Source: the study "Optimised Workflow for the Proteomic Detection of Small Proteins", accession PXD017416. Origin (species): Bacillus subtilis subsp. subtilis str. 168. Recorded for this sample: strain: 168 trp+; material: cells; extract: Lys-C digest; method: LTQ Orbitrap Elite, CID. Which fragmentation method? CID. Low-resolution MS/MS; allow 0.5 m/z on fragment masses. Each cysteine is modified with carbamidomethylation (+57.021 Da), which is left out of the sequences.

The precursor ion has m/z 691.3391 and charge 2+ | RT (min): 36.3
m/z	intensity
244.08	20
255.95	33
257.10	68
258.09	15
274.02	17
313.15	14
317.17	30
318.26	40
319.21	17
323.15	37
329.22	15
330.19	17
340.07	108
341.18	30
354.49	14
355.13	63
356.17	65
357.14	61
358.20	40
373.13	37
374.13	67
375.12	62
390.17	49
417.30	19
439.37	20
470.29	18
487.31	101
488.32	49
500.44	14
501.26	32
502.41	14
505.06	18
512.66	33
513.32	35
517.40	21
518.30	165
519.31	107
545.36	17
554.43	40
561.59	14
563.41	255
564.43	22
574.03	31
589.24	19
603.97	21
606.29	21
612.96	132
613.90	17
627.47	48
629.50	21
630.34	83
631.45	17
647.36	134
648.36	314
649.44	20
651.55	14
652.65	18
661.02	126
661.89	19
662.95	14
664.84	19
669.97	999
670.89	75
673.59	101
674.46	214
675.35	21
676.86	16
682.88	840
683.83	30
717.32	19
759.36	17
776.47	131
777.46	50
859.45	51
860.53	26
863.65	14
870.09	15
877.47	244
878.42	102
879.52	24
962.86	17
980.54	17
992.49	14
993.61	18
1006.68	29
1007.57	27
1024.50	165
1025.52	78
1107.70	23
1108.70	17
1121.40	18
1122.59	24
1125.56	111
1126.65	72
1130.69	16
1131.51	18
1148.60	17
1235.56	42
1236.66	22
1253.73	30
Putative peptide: (carb)-NVTFTEEQRSK - 90%
PTMs: carbamylation on the N-terminus
Formula: C57H92N18O22
Monoisotopic mass: 1380.6634 Da
Share of listed intensity explained: 35%
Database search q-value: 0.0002
Protein: DNA-directed RNA polymerase subunit beta' (rpoC, P37871)
Taxon: Bacillus subtilis
Neutral mass: 1380.664 Da
Peak annotations: y3 = 390.17; y4 = 518.30; y5 = 647.36; y6 = 776.47; y7 = 877.47; y8 = 1024.50; y9 = 1125.56; y9++ = 563.41; y10++ = 612.96; b2 = 257.10; b3 = 358.20; b5 = 606.29; b10 = 1235.56; y3-NH3 = 373.13; y4-NH3 = 501.26; y5-NH3 = 630.34; y7-H2O = 859.45; b3-H2O = 340.07; b4-H2O = 487.31; y4-NH3 M+1 = 502.41; y5-NH3 M+1 = 631.45; y6 M+1 = 777.46; y7-H2O M+1 = 860.53; y7 M+1 = 878.42; y8 M+1 = 1025.52; y9 M+1 = 1126.65; b10 M+1 = 1236.66